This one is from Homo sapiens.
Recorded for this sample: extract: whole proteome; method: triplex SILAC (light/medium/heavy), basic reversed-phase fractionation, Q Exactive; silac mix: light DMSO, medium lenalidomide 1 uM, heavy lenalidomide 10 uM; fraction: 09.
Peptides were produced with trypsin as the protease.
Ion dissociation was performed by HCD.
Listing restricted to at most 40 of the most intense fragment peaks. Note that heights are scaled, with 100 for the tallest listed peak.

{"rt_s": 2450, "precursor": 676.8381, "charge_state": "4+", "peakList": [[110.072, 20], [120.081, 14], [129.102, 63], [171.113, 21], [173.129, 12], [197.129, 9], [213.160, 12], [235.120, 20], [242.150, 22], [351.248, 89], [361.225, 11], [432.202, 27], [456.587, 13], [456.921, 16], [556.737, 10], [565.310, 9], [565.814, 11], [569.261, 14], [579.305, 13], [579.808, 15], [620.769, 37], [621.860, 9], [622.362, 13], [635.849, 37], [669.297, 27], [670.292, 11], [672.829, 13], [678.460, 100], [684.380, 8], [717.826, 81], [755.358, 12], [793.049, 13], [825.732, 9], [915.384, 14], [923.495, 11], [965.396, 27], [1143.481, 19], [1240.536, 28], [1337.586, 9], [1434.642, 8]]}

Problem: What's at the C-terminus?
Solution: Residue: arginine (R).

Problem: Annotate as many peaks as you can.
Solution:
432.202: y3 +PC[Carbamidomethyl]R
569.261: y4 +H
755.358: y6 +SV
915.384: y7 +C[Carbamidomethyl]
1143.481: y9 +PM
1240.536: y10 +P
620.769: y10²⁺
1337.586: y11 +P
669.297: y11²⁺
1434.642: y12 +P
717.826: y12²⁺
825.732: y21³⁺
923.495: b8
579.305: b10²⁺ +PH
635.849: b11²⁺ +L
684.380: b12²⁺ +P
456.587: b12³⁺
235.120: internal HP
110.072: Imm-H
456.921: b12³⁺ iso1
579.808: b10²⁺ iso1

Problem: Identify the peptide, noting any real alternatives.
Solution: KTVTIENHPHLPPPPMC[Carbamidomethyl]SVHPC[Carbamidomethyl]R
Reliability: 99%